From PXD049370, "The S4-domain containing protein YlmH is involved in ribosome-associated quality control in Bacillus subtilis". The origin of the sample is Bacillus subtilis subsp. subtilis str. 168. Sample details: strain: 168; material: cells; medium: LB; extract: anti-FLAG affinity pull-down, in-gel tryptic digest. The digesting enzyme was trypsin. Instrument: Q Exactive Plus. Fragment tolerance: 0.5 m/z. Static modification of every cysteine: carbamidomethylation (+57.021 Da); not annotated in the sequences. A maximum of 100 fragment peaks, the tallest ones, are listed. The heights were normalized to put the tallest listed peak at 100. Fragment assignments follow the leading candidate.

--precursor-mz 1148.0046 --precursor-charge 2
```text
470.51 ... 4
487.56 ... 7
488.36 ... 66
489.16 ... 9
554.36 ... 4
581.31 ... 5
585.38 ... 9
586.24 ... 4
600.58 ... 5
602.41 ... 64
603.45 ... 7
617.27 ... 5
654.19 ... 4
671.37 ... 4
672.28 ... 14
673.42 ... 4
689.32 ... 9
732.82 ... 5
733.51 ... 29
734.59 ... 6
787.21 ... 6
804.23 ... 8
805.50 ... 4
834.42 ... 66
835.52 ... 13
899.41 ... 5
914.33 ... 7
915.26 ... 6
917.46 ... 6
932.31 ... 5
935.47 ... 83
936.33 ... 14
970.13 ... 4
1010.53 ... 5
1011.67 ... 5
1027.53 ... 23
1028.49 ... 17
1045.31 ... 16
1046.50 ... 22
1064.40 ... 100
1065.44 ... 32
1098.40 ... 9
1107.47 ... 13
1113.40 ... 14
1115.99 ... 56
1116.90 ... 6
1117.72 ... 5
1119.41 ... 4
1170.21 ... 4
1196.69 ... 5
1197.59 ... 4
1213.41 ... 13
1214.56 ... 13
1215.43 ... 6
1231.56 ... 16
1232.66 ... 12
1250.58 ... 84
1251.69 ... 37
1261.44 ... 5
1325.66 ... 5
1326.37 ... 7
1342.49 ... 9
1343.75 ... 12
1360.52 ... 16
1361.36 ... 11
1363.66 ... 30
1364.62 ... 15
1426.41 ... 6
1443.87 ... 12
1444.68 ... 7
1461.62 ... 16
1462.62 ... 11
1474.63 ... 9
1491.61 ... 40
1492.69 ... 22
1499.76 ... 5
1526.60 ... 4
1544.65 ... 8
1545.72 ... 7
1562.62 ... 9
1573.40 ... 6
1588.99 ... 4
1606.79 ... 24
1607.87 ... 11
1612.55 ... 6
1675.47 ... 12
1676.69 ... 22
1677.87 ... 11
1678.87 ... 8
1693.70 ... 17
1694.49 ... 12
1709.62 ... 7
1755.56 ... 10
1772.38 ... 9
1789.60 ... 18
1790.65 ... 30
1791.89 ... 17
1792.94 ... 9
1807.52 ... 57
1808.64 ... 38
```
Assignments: 488.36 -> y4, 602.41 -> y5 +N, 733.51 -> y6 +M, 834.42 -> y7 +T, 935.47 -> y8 +T, 1064.40 -> y9 +E, 1250.58 -> y10 +W, 1363.66 -> y11 +L, 1491.61 -> y12 +Q, 1606.79 -> y13 +D, 970.13 -> y16 2+ +M[+15.9949]NA, 689.32 -> b7, 804.23 -> b8 +D, 932.31 -> b9 +Q, 1045.31 -> b10 +L, 1231.56 -> b11 +W, 1360.52 -> b12 +E, 1461.62 -> b13 +T, 1562.62 -> b14 +T, 1693.70 -> b15 +M, 585.38 -> y5-NH3, 917.46 -> y8-H2O, 1046.50 -> y9-H2O, 1474.63 -> y12-NH3, 671.37 -> b7-H2O, 672.28 -> b7-NH3, 787.21 -> b8-NH3, 914.33 -> b9-H2O, 1027.53 -> b10-H2O, 1214.56 -> b11-NH3, 1342.49 -> b12-H2O, 1544.65 -> b14-H2O, 1676.69 -> b15-NH3, 489.16 -> y4 isotope, 586.24 -> y5-NH3 isotope, 603.45 -> y5 isotope, 673.42 -> b7-NH3 isotope, 734.59 -> y6 isotope, 835.52 -> y7 isotope, 936.33 -> y8 isotope, 1065.44 -> y9 isotope, 1215.43 -> b11-NH3 isotope, 1232.66 -> b11 isotope, 1251.69 -> y10 isotope, 1361.36 -> b12 isotope, 1364.62 -> y11 isotope, 1462.62 -> b13 isotope, 1492.69 -> y12 isotope, 1607.87 -> y13 isotope
Best match: GLGEM[+15.9949]NADQLWETTMNPESR (firm)
PTMs: oxidation on M5
Molecular formula: C94H147N27O36S2
Monoisotopic mass: 2293.9943 Da
Mass error: +0.1 ppm
Intensity explained: 67%
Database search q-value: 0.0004
Taxon: Bacillus subtilis
Precursor neutral mass: 2293.995 Da